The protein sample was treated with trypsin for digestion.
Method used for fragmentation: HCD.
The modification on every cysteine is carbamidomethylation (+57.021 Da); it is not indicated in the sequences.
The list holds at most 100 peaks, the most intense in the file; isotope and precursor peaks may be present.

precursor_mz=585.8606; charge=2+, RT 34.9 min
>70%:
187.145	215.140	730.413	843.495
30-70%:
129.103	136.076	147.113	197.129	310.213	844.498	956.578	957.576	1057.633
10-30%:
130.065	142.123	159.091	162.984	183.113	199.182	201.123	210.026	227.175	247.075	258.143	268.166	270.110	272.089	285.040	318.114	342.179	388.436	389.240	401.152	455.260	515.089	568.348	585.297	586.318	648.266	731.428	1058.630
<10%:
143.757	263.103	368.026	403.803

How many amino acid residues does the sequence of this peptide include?
10 residues long.

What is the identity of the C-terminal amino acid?
That is lysine (K).

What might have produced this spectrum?
ITLLNNLIEK
Match confidence: 0.99

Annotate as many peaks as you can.
129.103 y1-H2O+; 147.113 y1+; 187.145 a2+; 197.129 b2-H2O+; 199.182 int LL-CO; 215.140 b2+; 227.175 int LL; 258.143 y2-H2O+; 310.213 b3-H2O+; 342.179 int LNN; 389.240 y3+; 455.260 int LLNN; 730.413 y6+; 843.495 y7+; 844.498 y7+ M+1; 956.578 y8+; 957.576 y8+ M+1; 1057.633 y9+; 1058.630 y9+ M+1

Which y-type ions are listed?
y1, y3, y6, y7, y8 and y9.

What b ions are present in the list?
b2.

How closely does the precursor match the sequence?
Referenced to the computed m/z of 585.8583, the error is +4.0 ppm.